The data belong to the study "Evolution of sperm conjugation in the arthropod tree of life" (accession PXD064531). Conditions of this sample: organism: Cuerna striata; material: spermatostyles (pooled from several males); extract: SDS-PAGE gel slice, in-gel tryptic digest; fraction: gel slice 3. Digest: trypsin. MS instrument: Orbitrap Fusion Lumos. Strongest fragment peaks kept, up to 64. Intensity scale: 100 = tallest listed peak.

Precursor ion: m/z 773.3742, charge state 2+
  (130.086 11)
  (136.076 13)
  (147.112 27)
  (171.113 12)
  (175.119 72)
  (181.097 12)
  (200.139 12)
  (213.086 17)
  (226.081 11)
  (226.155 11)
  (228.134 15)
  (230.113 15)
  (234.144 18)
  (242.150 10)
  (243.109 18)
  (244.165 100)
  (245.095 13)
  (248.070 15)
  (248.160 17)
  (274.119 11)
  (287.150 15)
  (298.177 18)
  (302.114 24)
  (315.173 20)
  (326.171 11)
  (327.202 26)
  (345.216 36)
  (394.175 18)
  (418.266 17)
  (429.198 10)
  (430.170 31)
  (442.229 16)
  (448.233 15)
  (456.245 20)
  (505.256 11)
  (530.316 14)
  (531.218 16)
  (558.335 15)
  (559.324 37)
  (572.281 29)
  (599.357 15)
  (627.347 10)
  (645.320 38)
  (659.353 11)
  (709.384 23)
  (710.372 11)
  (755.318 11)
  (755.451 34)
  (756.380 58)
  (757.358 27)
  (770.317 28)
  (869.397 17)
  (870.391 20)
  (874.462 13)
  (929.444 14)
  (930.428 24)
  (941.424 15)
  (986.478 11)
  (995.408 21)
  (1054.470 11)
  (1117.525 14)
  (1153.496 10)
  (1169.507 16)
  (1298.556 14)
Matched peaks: 147.112 (y1), 248.160 (y2), 986.478 (y10), 1117.525 (y11), 130.086 (y1-NH3)
Plausible peptides: {"APM(+15.99)IMGHEASGTVTK": "80%", "APMIM(+15.99)GHEASGTVTK": "10%"}